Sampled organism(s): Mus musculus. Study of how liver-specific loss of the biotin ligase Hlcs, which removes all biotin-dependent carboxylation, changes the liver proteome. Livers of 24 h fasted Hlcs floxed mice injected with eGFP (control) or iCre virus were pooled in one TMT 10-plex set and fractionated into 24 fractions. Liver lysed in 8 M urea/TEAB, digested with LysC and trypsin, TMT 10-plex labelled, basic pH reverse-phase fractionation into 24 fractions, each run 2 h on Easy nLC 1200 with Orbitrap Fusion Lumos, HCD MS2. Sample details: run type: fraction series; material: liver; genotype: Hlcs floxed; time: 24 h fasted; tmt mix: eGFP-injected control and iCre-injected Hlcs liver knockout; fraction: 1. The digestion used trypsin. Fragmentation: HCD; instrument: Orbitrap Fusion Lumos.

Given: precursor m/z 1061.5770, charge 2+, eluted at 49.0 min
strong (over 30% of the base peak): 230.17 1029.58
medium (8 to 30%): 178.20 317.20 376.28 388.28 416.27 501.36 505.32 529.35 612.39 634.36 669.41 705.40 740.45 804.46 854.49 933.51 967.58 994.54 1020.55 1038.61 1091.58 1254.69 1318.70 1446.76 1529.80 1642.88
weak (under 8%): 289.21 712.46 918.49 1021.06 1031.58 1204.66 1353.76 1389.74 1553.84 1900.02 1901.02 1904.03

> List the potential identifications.
[+229.1629]-SVLM[+15.9949]GANIASEVAEEK[+229.1629]
Assignment confidence: 99%

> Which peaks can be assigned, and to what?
{"230.17": "cleaved tag", "289.21": "a(1)", "317.20": "b(1)", "376.28": "y(1)", "388.28": "a(2)", "416.27": "b(2)", "501.36": "a(3)", "505.32": "y(2)", "529.35": "b(3)", "612.39": "b(4)-CH4SO", "634.36": "y(3)", "669.41": "b(5)-CH4SO", "705.40": "y(4)", "740.45": "b(6)-CH4SO", "854.49": "b(7)-CH4SO", "918.49": "b(7)", "933.51": "y(6)", "967.58": "b(8)-CH4SO", "1020.55": "y(7)", "1029.58": "prec-CH4SO^2", "1031.58": "b(8)", "1038.61": "b(9)-CH4SO", "1091.58": "y(8)", "1204.66": "y(9)", "1254.69": "b(11)-CH4SO", "1353.76": "b(12)-CH4SO", "1389.74": "y(11)", "1446.76": "y(12)", "1529.80": "y(13)-CH4SO", "1553.84": "b(14)-CH4SO", "1642.88": "y(14)-CH4SO"}

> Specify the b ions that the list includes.
b1, b2, b3, b7 and b8.